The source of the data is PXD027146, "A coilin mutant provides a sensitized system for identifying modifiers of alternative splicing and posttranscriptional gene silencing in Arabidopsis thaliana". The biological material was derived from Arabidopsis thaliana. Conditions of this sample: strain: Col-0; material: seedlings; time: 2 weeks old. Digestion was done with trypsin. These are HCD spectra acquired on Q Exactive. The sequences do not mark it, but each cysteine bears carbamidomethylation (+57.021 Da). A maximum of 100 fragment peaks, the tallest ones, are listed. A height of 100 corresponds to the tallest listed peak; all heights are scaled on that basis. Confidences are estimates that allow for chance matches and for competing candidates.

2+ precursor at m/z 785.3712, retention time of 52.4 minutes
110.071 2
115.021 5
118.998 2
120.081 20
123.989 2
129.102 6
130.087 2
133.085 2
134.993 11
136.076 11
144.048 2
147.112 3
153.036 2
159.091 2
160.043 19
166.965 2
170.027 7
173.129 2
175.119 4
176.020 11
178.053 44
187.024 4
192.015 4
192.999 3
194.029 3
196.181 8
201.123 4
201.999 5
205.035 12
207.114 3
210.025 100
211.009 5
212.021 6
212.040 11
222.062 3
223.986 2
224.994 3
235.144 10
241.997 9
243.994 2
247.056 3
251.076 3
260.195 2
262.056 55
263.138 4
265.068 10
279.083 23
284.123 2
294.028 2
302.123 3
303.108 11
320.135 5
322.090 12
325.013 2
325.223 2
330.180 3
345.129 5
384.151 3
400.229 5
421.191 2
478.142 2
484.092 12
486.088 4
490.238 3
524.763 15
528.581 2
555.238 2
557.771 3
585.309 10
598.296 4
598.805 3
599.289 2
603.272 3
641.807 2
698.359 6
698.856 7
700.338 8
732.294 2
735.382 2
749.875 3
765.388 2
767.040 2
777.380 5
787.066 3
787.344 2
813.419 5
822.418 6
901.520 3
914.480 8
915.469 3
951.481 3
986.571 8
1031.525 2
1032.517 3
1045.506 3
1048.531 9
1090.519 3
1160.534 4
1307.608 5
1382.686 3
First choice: VYFDMTIDGQPAGR - very likely, 90%
Modified residues: none; Calculated monoisotopic mass: 1568.7293 Da; Precursor error: -0.9 ppm; Backbone bonds with an ion: 8 of 13; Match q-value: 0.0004; Protein: Peptidyl-prolyl cis-trans isomerase CYP18-3 (CYP18-3, P34790); Protein positions: 6-19; Species: Arabidopsis thaliana; Order not fixed by the main ion series: V1-Y2, M5-T6, G9-Q10, P11-G13
Matched peaks: 120.081 (immonium F) | 136.076 (immonium Y) | 175.119 (y1) | 235.144 (a2) | 263.138 (b2) | 400.229 (y4) | 585.309 (y6) | 700.338 (y7) | 813.419 (y8) | 1045.506 (y10) | 1160.534 (y11) | 1307.608 (y12)